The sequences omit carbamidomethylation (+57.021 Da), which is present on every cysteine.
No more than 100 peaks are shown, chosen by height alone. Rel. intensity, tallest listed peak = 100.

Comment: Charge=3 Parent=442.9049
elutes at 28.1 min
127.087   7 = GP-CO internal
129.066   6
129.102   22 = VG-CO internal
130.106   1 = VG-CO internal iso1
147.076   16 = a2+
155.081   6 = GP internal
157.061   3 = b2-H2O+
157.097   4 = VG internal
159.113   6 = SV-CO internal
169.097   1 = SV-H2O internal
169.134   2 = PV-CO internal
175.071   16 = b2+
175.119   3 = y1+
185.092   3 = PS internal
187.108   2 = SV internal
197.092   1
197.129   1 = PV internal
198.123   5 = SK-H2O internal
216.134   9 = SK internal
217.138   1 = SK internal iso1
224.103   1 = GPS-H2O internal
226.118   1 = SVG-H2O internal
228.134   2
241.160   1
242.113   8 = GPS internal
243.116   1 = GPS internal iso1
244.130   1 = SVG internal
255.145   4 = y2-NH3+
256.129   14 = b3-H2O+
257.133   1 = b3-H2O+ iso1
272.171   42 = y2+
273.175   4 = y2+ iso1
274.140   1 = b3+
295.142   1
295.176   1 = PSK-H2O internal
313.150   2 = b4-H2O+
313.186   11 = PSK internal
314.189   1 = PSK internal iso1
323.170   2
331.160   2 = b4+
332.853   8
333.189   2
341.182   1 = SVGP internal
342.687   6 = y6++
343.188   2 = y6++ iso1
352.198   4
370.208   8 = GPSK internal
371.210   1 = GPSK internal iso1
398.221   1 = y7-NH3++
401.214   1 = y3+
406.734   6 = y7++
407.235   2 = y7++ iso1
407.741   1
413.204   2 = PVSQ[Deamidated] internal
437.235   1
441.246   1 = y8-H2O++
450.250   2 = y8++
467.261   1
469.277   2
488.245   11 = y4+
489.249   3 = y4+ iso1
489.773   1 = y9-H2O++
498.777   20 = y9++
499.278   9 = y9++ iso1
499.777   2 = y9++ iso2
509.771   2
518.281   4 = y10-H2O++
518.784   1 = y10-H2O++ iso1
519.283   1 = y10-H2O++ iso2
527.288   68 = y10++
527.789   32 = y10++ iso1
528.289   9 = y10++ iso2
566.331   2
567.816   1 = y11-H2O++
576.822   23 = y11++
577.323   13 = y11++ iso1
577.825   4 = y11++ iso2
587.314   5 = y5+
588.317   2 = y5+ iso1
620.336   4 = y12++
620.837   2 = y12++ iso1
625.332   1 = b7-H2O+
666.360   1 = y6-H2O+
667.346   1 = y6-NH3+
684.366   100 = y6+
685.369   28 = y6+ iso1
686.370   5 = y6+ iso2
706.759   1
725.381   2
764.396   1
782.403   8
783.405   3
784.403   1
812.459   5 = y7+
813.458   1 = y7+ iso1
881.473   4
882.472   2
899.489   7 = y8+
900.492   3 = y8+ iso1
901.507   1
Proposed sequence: SSVGPSKPVSQ[Deamidated]PR (99%)
Mods: deamidation on Q11
Error: -0.8 ppm
Explained intensity: 91%
Bonds covered: 12 of 12
Protein's organism: Homo sapiens
Precursor neutral mass: 1325.693 Da
Residues whose order the peaks leave open: none

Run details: Derived from Homo sapiens. Protein cleavage by trypsin. Fragmentation | HCD.